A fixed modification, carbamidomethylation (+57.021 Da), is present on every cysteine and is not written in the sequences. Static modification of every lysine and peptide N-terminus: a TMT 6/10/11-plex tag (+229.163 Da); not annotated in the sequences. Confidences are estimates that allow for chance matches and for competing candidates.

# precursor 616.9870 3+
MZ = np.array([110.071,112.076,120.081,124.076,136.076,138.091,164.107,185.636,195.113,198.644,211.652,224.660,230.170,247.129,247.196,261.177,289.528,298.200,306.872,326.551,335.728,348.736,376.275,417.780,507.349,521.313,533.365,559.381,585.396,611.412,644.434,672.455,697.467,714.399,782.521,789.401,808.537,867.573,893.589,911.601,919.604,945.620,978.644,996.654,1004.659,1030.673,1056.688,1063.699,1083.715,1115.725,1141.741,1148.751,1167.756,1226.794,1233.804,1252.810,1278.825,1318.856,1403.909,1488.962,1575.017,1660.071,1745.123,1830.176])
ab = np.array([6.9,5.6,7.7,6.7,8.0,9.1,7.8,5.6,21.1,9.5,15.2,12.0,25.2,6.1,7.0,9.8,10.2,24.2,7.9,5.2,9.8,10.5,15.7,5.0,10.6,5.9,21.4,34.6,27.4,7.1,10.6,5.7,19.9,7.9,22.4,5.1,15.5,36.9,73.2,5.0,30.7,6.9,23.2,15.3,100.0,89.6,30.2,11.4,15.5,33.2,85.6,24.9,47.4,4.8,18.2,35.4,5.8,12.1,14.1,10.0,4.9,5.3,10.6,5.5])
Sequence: AGLNEMVEYITHSR
Match confidence: 60%
Other contenders: none of these 40%
Measured neutral mass: 1847.939 Da
Labelled peaks: Imm-H at 110.071, Imm-Y at 136.076, whole tag at 230.170, b5 at 714.399

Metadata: The material is from Homo sapiens. The sample: material: esophageal biopsy; multiplexed: Barrett's esophagus, paired adjacent normal and non-Barrett's control biopsies. Enzyme used for proteolysis: trypsin. Data acquired on Q Exactive HF-X. Processing: isotope clusters collapsed and converted to charge 1; other peaks left as measured.